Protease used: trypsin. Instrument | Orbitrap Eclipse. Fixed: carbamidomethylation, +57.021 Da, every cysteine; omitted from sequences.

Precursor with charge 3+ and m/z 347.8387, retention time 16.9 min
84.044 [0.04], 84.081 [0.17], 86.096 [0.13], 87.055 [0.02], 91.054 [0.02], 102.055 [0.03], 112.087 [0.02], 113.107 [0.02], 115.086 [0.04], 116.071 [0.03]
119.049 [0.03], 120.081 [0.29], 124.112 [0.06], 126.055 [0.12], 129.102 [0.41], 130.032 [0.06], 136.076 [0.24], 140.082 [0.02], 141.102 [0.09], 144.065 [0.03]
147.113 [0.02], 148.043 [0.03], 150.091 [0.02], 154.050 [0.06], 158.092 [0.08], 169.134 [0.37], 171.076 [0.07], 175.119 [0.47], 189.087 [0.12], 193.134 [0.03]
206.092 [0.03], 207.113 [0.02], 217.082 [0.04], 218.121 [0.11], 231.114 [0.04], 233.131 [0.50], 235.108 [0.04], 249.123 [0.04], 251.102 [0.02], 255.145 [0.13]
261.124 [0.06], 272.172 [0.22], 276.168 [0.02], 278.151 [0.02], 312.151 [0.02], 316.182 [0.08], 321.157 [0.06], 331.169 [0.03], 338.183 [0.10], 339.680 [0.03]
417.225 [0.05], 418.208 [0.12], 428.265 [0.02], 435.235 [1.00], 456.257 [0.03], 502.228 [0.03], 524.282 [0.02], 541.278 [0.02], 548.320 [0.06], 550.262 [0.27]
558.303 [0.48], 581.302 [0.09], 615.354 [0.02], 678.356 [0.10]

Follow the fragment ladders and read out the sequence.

The 3+ precursor ion, m/z 347.8387, has neutral mass 1040.494 Da.

In the y series, reading runs from the C-terminus and begins at water plus a proton (19.018):
y1 175.119: +156.101 = R
y2 272.172: +97.053 = P
y3 435.235: +163.063 = Y
y4 550.262: +115.027 = D
y5 678.356: +128.094 = K
Mass difference, last y ion to MH+: 363.15 = an unassigned stretch

What the steps support is {363.15}KDYPR; they leave the rest open.

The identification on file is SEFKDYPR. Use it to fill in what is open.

The gap of 363.15 is SEF, calculated 363.143.
Peptide mass: 1040.493 Da (calculated).

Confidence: firm, 99%
Marked peaks:
E-H2O immonium: 84.044
K-NH3 immonium: 84.081
E immonium: 102.055
R-NH3 immonium: 112.087
F immonium: 120.081
Y immonium: 136.076
y1-NH3: 158.092
y1: 175.119
a2: 189.087
b2: 217.082
y3(2+): 218.121
y2-NH3: 255.145
internal-YP: 261.124
y2: 272.172
internal-FK: 276.168
y5-NH3(2+): 331.169
y5(2+): 339.680
y3-H2O: 417.225
y3-NH3: 418.208
y3: 435.235
y4: 550.262
y5: 678.356